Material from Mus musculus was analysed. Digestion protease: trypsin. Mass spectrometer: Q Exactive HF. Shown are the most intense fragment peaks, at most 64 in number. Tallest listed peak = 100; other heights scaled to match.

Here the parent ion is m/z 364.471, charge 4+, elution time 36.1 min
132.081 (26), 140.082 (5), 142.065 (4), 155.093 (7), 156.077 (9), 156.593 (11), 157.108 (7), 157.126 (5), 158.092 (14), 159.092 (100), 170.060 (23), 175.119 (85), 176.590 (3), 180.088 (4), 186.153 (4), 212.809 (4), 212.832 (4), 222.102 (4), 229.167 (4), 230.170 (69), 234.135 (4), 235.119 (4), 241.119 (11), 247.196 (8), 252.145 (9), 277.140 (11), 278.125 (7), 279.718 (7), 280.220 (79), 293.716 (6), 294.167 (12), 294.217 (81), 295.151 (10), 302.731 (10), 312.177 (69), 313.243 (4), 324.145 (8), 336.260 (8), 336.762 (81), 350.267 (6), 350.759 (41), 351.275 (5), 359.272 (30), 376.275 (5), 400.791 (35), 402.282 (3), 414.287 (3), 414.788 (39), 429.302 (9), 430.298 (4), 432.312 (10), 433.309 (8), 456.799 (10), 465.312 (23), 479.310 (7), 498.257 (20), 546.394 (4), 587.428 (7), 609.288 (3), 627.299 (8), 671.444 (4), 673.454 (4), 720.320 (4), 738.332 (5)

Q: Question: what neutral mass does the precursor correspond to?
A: M = (m/z − 1.00728) × 4 = 1453.855 Da.

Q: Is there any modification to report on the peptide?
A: Yes, specifically a TMT 6/10/11-plex tag on the N-terminus and a TMT 6/10/11-plex tag on K1.

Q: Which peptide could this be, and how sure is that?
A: [+229.1629]-K[+229.1629]IQEWHR
ID confidence: 99%
Lower-ranked matches: none

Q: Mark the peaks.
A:
| m/z | ion |
|---|---|
| 159.092 | imm. W |
| 175.119 | y1 |
| 294.217 | b1²⁺ |
| 230.170 | intact tag |
| 312.177 | y2 |
| 350.759 | b2²⁺ |
| 414.788 | b3²⁺ |
| 498.257 | y3 |
| 158.092 | y1-NH3 |
| 294.167 | y2-H2O |
| 241.119 | y3-NH3²⁺ |
| 156.593 | y2²⁺ |
| 295.151 | y2-NH3 |
| 627.299 | y4 |
| 324.145 | int. WH |
| 479.310 | b4²⁺ |
| 157.108 | y1-H2O |
| 587.428 | b1 |
| 738.332 | y5-NH3 |
| 609.288 | y4-H2O |

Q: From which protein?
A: Carboxylesterase 3A (Ces3a, Q63880), residues 554 to 560; number of other genes with the same peptide: 1.